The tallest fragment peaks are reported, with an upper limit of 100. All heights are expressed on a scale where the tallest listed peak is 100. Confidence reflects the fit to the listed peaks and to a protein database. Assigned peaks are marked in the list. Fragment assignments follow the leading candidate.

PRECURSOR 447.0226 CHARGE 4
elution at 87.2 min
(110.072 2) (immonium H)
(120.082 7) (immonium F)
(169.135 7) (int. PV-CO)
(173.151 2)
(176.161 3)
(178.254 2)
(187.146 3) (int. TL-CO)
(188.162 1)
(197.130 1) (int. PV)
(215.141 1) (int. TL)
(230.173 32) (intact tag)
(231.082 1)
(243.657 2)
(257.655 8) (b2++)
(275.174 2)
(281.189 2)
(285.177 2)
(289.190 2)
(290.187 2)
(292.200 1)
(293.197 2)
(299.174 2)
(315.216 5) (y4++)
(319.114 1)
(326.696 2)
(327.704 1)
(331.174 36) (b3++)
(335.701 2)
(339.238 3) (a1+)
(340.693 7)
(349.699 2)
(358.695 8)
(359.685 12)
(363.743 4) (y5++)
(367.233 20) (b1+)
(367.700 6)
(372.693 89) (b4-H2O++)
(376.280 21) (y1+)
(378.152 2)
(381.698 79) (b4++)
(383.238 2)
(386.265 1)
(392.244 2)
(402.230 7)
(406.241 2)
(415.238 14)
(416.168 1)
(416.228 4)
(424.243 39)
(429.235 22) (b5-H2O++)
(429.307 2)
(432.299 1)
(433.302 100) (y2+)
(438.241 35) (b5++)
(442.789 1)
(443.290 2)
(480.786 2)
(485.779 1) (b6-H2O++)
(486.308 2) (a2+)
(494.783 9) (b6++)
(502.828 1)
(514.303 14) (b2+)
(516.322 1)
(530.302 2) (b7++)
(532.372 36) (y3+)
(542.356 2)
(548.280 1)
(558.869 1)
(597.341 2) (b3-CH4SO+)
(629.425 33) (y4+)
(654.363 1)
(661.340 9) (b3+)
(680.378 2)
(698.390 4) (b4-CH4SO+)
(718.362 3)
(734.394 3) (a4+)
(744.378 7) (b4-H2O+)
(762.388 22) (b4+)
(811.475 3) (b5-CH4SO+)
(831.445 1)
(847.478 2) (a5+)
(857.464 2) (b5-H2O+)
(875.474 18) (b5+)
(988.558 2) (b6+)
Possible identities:
* [TMT6plex]-HFM[Oxidation]TLLAPPVGK[TMT6plex] (99%)
Mods: a TMT 6/10/11-plex tag on the N-terminus, oxidation on M3 and a TMT 6/10/11-plex tag on K12; Formula: C78[13C]8H139N17[15N]2O19S; Mass error: +10.5 ppm; Intensity explained: 80%; Bonds covered: 11 of 11; Protein match: Putative formate dehydrogenase formation protein FdhE (Dhaf_4268, B8FUK3); Neutral mass: 1784.061 Da; Order not fixed by the main ion series: none

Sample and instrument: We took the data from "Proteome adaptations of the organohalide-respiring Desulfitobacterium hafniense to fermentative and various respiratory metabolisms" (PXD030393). organism=Desulfitobacterium hafniense DCB-2. The sample: strain: DCB-2; material: cells; extract: OFF-Gel peptide fraction; fraction: 12. Proteins were proteolysed with trypsin. Note that the data were acquired on Orbitrap Fusion Lumos with HCD fragmentation.